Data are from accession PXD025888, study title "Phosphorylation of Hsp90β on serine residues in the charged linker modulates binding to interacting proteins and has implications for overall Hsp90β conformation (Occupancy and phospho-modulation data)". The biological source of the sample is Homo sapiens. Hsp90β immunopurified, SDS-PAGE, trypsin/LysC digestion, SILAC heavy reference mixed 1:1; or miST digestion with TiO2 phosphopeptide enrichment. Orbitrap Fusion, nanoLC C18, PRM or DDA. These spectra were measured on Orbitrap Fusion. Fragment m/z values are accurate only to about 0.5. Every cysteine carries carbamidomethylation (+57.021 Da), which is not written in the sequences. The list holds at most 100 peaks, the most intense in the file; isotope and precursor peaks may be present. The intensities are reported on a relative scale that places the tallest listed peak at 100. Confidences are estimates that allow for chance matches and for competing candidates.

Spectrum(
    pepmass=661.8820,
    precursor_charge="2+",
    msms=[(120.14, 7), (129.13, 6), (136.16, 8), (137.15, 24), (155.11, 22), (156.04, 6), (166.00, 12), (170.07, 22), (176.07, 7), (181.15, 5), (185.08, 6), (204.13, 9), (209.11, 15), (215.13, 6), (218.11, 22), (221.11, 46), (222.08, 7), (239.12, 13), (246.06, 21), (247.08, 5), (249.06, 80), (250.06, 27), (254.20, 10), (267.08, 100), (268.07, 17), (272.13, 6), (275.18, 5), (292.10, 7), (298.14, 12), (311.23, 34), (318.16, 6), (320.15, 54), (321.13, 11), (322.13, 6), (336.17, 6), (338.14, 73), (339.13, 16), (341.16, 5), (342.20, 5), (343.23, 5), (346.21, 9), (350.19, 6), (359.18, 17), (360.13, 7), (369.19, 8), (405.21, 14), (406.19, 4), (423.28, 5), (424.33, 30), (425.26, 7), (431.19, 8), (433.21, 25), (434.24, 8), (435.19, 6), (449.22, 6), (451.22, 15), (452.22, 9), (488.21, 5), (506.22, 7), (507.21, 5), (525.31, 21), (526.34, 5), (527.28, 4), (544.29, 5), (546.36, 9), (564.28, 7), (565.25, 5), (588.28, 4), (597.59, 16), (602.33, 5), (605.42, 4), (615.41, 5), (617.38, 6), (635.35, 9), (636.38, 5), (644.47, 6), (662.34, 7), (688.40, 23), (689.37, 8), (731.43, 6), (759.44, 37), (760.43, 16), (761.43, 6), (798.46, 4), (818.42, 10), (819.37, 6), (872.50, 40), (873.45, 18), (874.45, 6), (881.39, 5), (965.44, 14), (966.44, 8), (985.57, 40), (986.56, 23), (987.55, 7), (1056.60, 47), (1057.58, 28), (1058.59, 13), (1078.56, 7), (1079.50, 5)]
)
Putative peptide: EHALLAYTLGVK(+8)
Estimated confidence: 99%
Molecular formula: C55[13C]6H99N13[15N]2O17 | Monoisotopic mass: 1321.7485 Da | Mass error: +0.7 ppm | Precursor neutral mass: 1321.749 Da | Order taken from the database: none
Peak labels: b2 267.08, b2-H2O 249.06, b3 338.14, b3-H2O 320.15, y10 1056.60, y8 872.50, y9 985.57, y7 759.44, y3 311.23, y4 424.33, y10 13C 1057.58, b4-H2O 433.21, y1-H2O 137.15, y9 13C 986.56, y6 688.40, y1 155.11, y5 525.31, y8 13C 873.45, y7 13C 760.43, y11++ 597.59, b4 451.22, a2 239.12, y2 254.20, b5-H2O 546.36, b6 635.35, b4-H2O 13C 434.24, imm(Y) 136.16, y6 13C 689.37, b5 564.28, y4 13C 425.26, b6-H2O 617.38, y5 13C 526.34, a4 423.28, b6 13C 636.38, b8-H2O 881.39, b7 798.46